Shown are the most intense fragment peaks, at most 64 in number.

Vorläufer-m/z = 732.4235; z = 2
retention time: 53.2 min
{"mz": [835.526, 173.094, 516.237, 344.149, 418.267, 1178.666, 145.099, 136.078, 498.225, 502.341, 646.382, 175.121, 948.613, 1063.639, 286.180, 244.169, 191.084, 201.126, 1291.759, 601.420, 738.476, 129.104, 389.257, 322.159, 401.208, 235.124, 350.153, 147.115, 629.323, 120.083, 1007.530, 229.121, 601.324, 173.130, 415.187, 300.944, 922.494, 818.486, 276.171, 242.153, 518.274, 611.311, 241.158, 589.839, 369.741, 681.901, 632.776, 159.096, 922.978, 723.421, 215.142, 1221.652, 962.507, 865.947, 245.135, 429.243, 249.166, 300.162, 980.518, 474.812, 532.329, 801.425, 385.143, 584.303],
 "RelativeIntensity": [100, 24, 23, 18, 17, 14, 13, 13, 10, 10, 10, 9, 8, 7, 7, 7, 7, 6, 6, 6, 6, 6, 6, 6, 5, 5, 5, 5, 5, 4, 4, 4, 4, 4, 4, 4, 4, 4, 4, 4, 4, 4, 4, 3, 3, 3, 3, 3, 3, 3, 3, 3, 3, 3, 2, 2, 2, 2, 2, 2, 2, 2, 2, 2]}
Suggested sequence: TALDDIPHVILTR (confidence 0.99)
Calculated monoisotopic mass: 1462.8144 Da
Mass error: +12.3 ppm
Explained intensity: 75%
Precursor neutral mass: 1462.832 Da
Assignments: 835.526 -> y7; 173.094 -> b2; 516.237 -> b5; 344.149 -> internal LDD; 418.267 -> y7++; 1178.666 -> y10; 145.099 -> a2; 498.225 -> b5-H2O; 502.341 -> y4; 646.382 -> y11++; 175.121 -> y1; 948.613 -> y8; 1063.639 -> y9; 286.180 -> b3; 201.126 -> internal LD-CO; 1291.759 -> y11; 738.476 -> y6; 389.257 -> y3; 401.208 -> b4; 235.124 -> internal PH; 629.323 -> b6; 229.121 -> internal LD; 601.324 -> a6; 415.187 -> internal ALDD; 276.171 -> y2; 611.311 -> b6-H2O; 589.839 -> y10++; 369.741 -> y6++; 681.901 -> y12++; 723.421 -> parent-H2O++; 215.142 -> internal LT; 962.507 -> b9; 300.162 -> internal ALD; 474.812 -> y8++; 532.329 -> y9++

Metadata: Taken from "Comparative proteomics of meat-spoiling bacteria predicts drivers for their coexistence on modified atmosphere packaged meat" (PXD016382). Conditions of this sample: material: bacterial cells; medium: meat simulation medium; time: exponential growth phase. Enzyme used for proteolysis: trypsin. The peptide ions were fragmented by HCD; the mass spectrometer was Q Exactive HF-X.